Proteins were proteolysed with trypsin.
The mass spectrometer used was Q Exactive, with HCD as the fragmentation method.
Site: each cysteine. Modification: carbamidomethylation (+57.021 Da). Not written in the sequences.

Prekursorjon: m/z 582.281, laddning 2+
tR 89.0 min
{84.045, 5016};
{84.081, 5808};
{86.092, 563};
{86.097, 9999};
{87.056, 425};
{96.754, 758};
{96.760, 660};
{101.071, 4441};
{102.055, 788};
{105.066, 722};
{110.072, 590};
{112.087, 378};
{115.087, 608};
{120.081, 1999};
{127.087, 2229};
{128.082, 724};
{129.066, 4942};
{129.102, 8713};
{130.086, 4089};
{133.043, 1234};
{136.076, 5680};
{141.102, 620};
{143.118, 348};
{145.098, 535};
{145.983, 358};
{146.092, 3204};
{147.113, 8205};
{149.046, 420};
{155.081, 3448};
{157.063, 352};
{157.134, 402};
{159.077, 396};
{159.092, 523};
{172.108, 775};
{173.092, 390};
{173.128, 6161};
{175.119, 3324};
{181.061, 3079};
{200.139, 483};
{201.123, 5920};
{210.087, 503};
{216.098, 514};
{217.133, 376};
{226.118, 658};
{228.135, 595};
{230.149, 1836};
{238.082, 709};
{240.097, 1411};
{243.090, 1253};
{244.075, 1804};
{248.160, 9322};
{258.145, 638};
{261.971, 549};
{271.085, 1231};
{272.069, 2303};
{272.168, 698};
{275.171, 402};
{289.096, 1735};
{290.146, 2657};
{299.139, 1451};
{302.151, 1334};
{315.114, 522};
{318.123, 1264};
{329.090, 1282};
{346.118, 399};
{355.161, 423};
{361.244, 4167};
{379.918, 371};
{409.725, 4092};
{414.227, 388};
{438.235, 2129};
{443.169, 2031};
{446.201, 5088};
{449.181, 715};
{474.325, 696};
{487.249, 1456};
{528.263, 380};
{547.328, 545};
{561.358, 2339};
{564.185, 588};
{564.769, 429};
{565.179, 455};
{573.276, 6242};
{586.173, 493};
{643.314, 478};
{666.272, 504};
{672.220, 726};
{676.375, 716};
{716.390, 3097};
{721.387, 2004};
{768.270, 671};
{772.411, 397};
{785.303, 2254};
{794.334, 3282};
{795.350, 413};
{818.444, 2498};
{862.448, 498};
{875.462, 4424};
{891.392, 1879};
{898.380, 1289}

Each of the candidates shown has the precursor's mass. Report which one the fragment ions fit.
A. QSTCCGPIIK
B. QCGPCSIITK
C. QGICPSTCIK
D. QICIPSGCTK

QCGPCSIITK, candidate B. Matched b and y ions by option: 2 for A, 13 for B, 1 for C and 2 for D.

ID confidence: firm
Peak assignments:
84.045: imm(Q-NH3)
84.081: imm(K-NH3)
86.097: imm(L/I)
101.071: a1
127.087: int. GP-CO
129.102: y1-H2O
130.086: y1-NH3
133.043: imm(C(cam))
147.113: y1
155.081: int. GP
173.128: int. SI-CO
201.123: int. SI
230.149: y2-H2O
248.160: y2
271.085: b2-H2O
272.069: b2-NH3
289.096: b2
315.114: int. CGP
318.123: a3
329.090: b3-NH3
346.118: b3
361.244: y3
409.725: y7++
438.235: y8++
443.169: b4
474.325: y4
561.358: y5
573.276: precursor-H2O++
586.173: b5-NH3
672.220: b6-H2O
721.387: y6
785.303: b7-H2O
818.444: y7
875.462: y8
898.380: b8-H2O